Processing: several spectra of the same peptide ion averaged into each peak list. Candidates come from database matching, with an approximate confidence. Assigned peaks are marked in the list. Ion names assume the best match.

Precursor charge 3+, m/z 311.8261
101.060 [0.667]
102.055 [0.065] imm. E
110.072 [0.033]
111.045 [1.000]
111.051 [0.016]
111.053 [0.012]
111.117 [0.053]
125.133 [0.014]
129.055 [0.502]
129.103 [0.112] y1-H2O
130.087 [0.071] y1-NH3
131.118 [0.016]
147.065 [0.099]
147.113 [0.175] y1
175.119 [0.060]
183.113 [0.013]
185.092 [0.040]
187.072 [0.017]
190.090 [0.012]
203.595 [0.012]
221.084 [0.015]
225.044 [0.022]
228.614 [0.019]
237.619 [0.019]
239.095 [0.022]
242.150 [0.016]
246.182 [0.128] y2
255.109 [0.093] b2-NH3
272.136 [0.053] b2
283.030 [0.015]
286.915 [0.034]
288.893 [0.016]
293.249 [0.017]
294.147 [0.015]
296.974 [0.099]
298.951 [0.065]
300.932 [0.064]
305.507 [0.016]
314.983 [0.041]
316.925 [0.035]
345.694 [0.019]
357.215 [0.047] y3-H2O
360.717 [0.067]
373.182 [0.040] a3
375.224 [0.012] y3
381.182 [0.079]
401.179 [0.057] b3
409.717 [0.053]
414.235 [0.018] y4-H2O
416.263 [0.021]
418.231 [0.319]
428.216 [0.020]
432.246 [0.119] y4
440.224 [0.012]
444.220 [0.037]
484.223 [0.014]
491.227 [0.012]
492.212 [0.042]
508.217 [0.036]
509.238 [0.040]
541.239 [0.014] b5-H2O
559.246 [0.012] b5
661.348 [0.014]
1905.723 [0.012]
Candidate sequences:
1) DRETGEVK, probability 0.99
Modified residues: none; Bonds covered: 6 of 7; Stretches of unproven order: D1-R2

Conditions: Source organism: Escherichia coli. Fragmentation mode: HCD.